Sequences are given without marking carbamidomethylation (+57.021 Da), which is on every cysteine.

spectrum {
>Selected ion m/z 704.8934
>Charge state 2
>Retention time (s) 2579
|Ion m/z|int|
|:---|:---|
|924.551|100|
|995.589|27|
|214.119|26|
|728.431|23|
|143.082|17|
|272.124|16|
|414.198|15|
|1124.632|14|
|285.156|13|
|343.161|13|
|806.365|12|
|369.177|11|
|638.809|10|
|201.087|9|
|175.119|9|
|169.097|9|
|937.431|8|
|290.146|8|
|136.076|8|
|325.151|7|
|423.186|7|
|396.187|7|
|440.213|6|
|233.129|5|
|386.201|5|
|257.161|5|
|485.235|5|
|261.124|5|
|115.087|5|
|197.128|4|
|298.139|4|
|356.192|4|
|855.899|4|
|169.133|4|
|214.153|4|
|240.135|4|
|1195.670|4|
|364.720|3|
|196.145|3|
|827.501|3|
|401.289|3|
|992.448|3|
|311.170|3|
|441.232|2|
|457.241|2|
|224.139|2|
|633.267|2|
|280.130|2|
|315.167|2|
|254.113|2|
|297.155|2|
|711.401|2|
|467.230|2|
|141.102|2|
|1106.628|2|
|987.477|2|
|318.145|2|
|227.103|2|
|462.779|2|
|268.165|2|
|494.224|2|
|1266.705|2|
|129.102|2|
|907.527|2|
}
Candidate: AAAAEAPVPTEIIR - near certain, 99%
Calculated mass: 1407.7722 Da; Bond coverage: 9 of 13; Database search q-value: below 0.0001; Protein: Dienelactone hydrolase domain-containing protein (FRAAL1029, Q0RRX1)
Explained peaks: 175.119 is y1 +R | 401.289 is y3 +II | 728.431 is y6 +PTE | 827.501 is y7 +V | 924.551 is y8 +P | 462.779 is y8^2 | 995.589 is y9 +A | 1124.632 is y10 +E | 1195.670 is y11 +A | 1266.705 is y12 +A | 143.082 is b2 +AA | 214.119 is b3 +A | 285.156 is b4 +A | 414.198 is b5 +E | 485.235 is b6 +A | 711.401 is y6-17 | 907.527 is y8-17 | 1106.628 is y10-18 | 396.187 is b5-18 | 467.230 is b6-18 | 115.087 is a2 | 257.161 is a4 | 386.201 is a5 | 457.241 is a6 | 141.102 is AP-28 internal | 169.097 is AP internal | 169.133 is PV-28 internal | 197.128 is PV internal | 201.087 is AE internal | 254.113 is AAE-18 internal | 268.165 is APV internal | 272.124 is AAE internal | 280.130 is EAP-18 internal | 298.139 is EAP internal | 343.161 is AAAE internal | 369.177 is AEAP internal | 441.232 is PTEI internal

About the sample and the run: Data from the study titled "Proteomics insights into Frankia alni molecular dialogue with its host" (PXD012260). Taxonomy: Frankia alni ACN14a. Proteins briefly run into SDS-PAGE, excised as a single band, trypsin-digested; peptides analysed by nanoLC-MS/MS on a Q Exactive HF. Conditions of this sample: strain: ACN14a. Proteolysis: trypsin.